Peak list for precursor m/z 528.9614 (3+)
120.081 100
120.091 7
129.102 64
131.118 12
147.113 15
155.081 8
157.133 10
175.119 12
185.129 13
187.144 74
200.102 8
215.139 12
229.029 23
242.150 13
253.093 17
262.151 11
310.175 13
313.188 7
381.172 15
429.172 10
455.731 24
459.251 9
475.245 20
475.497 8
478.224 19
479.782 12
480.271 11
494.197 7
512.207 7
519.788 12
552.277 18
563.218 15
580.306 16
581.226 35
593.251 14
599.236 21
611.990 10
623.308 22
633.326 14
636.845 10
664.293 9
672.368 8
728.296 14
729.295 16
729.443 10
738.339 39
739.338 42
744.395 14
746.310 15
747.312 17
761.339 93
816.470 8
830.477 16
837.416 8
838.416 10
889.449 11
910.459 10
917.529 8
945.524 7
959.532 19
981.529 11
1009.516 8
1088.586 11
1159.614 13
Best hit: IQALAEETAQNLKR
P(correct): 90%
PTMs: none
Formula: C67H117N21O23
Theoretical neutral mass: 1583.8631 Da
Error: -0.5 ppm
Share of listed intensity explained: 14%
Bond coverage: 8 of 13
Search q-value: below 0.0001
Protein's organism: Homo sapiens
Order not shown by the fragments: I1-Q2, A9-K13
Ions assigned: 175.119 y1, 242.150 b2, 313.188 b3, 480.271 y8 2+, 580.306 y10 2+, 636.845 y11 2+, 672.368 y12 2+, 729.443 y6, 830.477 y7, 838.416 b8-H2O, 910.459 b9-NH3, 959.532 y8, 1088.586 y9, 1159.614 y10
Further peaks fit a co-eluting peptide: TLPGM[+15.9949]NRPIQVKPADSESR (4+, m/z 528.78): 215.139 b2, 262.151 y2, 478.224 y4, 593.251 y5, 664.293 y6, 761.339 y7

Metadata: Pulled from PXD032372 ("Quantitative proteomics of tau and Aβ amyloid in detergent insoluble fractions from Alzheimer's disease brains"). Sample: Homo sapiens. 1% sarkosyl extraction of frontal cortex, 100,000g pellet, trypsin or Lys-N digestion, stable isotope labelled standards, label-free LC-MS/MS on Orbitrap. Sample conditions: material: frontal cortex; clinical group: Alzheimer's disease. Enzyme used for proteolysis: trypsin. Instrument: Orbitrap Eclipse (fragmentation by HCD).